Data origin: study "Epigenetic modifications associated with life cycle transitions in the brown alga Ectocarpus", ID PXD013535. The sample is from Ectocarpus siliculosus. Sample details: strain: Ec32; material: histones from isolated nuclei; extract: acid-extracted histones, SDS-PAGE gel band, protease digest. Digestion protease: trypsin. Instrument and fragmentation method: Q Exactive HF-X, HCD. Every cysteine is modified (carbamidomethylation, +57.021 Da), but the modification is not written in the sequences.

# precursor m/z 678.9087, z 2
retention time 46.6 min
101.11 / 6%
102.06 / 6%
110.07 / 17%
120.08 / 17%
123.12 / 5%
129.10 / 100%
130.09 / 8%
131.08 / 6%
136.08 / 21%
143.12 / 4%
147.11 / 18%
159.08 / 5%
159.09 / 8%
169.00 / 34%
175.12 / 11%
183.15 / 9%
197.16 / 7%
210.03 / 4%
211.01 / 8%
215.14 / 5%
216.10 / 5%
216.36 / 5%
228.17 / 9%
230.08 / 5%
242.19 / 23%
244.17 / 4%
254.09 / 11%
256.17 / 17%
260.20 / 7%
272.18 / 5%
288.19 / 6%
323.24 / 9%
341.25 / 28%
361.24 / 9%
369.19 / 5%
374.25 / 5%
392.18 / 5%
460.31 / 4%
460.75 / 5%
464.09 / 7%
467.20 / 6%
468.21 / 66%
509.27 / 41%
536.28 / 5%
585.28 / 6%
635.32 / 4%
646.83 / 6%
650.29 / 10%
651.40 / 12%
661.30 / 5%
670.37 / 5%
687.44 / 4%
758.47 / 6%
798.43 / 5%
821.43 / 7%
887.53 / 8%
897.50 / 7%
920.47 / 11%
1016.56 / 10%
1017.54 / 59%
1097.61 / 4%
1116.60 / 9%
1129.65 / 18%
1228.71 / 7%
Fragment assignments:
ion	m/z
y1 +K	147.11
y2 +L	260.20
y3 +T	361.24
y4 +V	460.31
y7 +GAV	687.44
y8 +A	758.47
y9 +E	887.53
y10 +E	1016.56
y11 +L	1129.65
y12 +V	1228.71
b2 +KV	228.17
b3 +L	341.25
b6 +EEA	670.37
b8 +GA	798.43
b9 +V	897.50
b11 +VT	1097.61
y1-H2O	129.10
y1-NH3	130.09
y2-H2O	242.19
b3-H2O	323.24
a1	101.11
Imm-E	102.06
Candidate sequences:
1. KVLEEAGAVVTLK	almost certain
Chemical formula: C61H109N15O19
Theoretical neutral mass: 1355.8024 Da
Intensity explained: 38%
Backbone bonds with an ion: 11 of 12
Observed mass: 1355.803 Da